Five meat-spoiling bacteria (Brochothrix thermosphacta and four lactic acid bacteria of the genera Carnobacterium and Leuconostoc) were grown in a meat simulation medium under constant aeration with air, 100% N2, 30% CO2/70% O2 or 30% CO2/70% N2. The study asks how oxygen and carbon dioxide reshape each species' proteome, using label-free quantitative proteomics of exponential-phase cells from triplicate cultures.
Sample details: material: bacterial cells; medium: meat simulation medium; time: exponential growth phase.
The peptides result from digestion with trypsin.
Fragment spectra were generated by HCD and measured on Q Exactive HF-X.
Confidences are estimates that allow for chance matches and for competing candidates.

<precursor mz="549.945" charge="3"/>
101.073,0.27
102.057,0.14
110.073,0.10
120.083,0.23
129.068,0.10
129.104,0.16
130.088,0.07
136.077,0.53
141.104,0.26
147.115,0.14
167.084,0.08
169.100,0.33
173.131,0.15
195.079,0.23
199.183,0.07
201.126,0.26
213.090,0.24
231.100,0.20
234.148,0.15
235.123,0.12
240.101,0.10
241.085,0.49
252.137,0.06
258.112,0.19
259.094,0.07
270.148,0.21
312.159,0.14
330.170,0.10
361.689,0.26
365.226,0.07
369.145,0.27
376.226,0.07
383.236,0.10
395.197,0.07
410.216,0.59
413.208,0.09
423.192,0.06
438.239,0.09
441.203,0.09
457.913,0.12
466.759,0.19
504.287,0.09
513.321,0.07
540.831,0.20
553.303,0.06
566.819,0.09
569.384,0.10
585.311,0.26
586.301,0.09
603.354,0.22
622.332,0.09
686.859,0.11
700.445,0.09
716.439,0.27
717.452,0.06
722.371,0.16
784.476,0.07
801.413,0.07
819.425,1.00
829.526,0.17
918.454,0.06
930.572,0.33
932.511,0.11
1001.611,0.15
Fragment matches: 101.073 (imm. Q); 102.057 (a1); 110.073 (imm. H); 120.083 (imm. F); 129.104 (y1-H2O); 130.088 (y1-NH3); 147.115 (y1); 173.131 (internal-SL-CO); 201.126 (internal-SL); 231.100 (a2); 234.148 (y2); 235.123 (internal-PH); 240.101 (internal-EQ-H2O); 241.085 (b2-H2O); 258.112 (internal-EQ); 259.094 (b2); 312.159 (internal-ESL-H2O); 330.170 (internal-ESL); 361.689 (y6++); 369.145 (b3-H2O); 410.216 (y7++); 438.239 (y4); 466.759 (y8++); 566.819 (y10++); 585.311 (y5); 622.332 (y11-H2O++); 686.859 (y12-NH3++); 722.371 (y6); 801.413 (y7-H2O); 819.425 (y7); 932.511 (y8)
Candidate peptides:
1. EEQESLLPHFGFSK	0.99
Modified residues: none
Chemical formula: C75H110N18O24
Calculated monoisotopic mass: 1646.7940 Da
Bond coverage: 9 of 13
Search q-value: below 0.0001
Observed mass: 1646.813 Da